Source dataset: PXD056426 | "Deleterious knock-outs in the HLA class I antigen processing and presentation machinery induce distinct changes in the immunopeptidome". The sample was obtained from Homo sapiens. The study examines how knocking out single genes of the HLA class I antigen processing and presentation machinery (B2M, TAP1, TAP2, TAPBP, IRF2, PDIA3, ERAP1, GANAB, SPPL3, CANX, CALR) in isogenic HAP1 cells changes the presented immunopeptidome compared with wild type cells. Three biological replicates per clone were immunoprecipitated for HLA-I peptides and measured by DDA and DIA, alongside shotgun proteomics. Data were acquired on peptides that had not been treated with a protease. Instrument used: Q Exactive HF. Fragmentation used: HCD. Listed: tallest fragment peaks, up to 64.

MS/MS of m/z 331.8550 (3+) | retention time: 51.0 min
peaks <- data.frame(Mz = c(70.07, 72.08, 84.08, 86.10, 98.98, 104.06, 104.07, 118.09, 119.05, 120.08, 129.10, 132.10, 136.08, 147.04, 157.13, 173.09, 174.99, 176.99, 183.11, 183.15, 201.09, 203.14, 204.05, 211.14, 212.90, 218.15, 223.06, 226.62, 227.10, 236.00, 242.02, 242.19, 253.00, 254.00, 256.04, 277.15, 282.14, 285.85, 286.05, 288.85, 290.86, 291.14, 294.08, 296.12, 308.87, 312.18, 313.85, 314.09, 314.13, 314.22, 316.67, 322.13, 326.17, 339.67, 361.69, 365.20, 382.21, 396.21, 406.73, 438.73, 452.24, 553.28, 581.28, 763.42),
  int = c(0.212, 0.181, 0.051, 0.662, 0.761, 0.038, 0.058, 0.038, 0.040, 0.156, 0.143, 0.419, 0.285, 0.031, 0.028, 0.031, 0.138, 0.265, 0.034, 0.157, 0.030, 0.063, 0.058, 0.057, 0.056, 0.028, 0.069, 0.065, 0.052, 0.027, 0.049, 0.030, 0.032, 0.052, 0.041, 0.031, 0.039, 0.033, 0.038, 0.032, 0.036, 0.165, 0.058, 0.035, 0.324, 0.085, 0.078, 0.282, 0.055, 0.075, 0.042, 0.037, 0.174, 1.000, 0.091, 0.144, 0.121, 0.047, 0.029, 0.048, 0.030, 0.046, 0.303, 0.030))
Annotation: Imm-P (70.07), Imm-L/I (86.10), y1 (132.10), b3++ (183.11), internal-PL-CO (183.15), y2 (203.14), internal-PL (211.14), b4++ (226.62), internal-EP (227.10), b5-H2O++ (282.14), b5++ (291.14), internal-SEP-H2O (296.12), internal-SEP (314.13), b6++ (339.67), b3 (365.20), b7++ (396.21), b4 (452.24), a5 (553.28), b5 (581.28)
Candidates, best first:
#1 RAHSEPLAL (confidence 99%)
Mods: none; Molecular formula: C43H72N14O13; Calculated monoisotopic mass: 992.5403 Da; Mass error: +2.9 ppm; Explained intensity: 45%; Bonds covered: 6 of 8; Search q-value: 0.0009; Order taken from the database: R1-H3